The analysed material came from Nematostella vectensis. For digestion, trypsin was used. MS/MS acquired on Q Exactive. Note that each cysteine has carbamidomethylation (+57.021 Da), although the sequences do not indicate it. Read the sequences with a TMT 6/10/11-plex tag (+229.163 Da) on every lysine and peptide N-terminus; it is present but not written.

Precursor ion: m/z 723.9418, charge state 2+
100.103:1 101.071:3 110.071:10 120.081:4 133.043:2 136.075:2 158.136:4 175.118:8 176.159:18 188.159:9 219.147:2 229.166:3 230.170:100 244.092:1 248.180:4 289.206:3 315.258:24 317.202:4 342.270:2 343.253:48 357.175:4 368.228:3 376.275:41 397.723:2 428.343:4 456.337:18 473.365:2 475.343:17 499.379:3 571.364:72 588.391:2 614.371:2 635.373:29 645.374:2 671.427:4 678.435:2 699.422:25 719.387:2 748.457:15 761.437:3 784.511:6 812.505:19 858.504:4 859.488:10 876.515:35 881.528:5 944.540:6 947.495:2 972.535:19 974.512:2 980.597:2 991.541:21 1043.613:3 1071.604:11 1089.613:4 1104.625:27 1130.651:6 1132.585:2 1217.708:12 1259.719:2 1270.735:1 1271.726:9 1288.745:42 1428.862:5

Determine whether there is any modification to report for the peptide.
None to report.

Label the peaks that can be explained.
376.275 [y1], 475.343 [y2], 635.373 [y3], 748.457 [y4], 876.515 [y5], 991.541 [y6], 1104.625 [y7], 343.253 [b1], 456.337 [b2], 571.364 [b3], 699.422 [b4], 812.505 [b5], 972.535 [b6], 1071.604 [b7], 859.488 [y5-NH3], 974.512 [y6-NH3], 315.258 [a1], 428.343 [a2], 671.427 [a4], 784.511 [a5], 944.540 [a6], 1043.613 [a7], 244.092 [int. DQ], 357.175 [int. LDQ], 101.071 [Q immonium], 133.043 [C(cam) immonium], 230.170 [intact tag]

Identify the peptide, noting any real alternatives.
LLDQLCVK [almost certain, 99%]

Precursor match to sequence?
By calculation the m/z is 723.9414, which means an error of +0.6 ppm.

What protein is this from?
Lysine--tRNA ligase (NEMVEDRAFT_v1g228574, A7RR97), residues 398 to 405.

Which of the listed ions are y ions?
y1, y2, y3, y4, y5, y6 and y7.